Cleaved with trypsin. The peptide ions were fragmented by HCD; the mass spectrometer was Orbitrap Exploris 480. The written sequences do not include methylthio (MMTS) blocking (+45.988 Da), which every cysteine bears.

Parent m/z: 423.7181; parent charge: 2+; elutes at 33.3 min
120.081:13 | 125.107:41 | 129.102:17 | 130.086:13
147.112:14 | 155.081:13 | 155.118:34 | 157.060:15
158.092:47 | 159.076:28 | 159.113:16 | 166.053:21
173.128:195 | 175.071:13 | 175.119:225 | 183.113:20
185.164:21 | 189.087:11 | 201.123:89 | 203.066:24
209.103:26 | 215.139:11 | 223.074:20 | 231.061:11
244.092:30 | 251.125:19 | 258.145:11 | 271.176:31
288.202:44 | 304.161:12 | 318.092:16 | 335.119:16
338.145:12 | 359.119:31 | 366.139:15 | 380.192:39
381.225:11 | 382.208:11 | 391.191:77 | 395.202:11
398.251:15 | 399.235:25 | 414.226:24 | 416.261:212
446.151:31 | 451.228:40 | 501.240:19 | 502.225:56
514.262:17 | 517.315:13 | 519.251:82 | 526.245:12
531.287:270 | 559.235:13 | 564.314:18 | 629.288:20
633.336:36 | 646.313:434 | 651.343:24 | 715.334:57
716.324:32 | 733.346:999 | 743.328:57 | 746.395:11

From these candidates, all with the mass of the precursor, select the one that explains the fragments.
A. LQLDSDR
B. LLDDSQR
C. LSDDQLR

Option C.

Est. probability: 0.99
Matched peaks: 158.092 -> y1-NH3, 173.128 -> a2, 175.071 -> internal SD-CO, 175.119 -> y1, 183.113 -> b2-H2O, 201.123 -> b2, 203.066 -> internal SD, 231.061 -> internal DD, 244.092 -> internal DQ, 271.176 -> y2-NH3, 288.202 -> y2, 318.092 -> internal SDD, 359.119 -> internal DDQ, 398.251 -> y3-H2O, 399.235 -> y3-NH3, 416.261 -> y3, 446.151 -> internal SDDQ, 514.262 -> y4-NH3, 531.287 -> y4, 559.235 -> b5, 629.288 -> y5-NH3, 646.313 -> y5, 715.334 -> y6-H2O, 716.324 -> y6-NH3, 733.346 -> y6
Another precursor seems to contribute: LEHALSVQSER (3+), giving 304.161 -> y2, 380.192 -> b3, 391.191 -> y3, 451.228 -> b4, 519.251 -> y4, 564.314 -> b5, 651.343 -> b6